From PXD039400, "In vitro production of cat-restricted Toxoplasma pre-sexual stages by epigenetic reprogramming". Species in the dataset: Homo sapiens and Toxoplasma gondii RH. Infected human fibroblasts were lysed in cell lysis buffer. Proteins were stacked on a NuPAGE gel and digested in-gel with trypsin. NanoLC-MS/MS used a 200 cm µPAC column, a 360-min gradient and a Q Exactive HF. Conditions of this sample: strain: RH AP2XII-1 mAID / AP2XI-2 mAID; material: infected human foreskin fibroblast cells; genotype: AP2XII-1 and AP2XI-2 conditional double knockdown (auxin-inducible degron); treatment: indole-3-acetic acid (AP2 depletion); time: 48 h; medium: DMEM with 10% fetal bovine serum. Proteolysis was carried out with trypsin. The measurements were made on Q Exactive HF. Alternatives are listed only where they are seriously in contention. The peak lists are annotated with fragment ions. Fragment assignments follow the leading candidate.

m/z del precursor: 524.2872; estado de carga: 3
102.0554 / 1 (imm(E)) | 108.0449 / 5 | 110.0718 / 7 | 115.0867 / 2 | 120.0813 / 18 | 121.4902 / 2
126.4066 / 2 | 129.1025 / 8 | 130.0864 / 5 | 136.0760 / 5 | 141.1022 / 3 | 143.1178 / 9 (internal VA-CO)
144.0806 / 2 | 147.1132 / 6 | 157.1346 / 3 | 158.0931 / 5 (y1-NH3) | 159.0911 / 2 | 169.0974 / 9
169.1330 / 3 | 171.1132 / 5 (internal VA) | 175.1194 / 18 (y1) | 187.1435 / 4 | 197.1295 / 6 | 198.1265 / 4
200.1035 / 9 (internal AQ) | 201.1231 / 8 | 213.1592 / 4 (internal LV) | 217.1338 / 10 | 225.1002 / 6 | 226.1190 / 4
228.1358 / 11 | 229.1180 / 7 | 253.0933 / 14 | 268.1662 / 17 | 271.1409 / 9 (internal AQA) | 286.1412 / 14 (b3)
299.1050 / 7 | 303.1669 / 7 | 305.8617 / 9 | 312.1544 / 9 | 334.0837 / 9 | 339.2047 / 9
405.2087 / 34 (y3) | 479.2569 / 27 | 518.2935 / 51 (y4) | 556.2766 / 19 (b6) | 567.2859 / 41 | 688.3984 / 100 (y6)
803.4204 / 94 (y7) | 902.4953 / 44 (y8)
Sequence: ADVAQALVDGLLTER [0.99]
Modifications: none
Formula: C67H115N19O24
Monoisotopic mass: 1569.8362 Da
Precursor mass error: +2.2 ppm
Share of listed intensity explained: 59%
Cleavages seen: 8 of 14
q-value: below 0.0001
From protein: Putative transmembrane protein (BN1205_067370, B9Q806)
Protein positions: 160-174
Measured neutral mass: 1569.840 Da
Order not shown by the fragments: A1-V3, A4-A6, G10-L11, T13-E14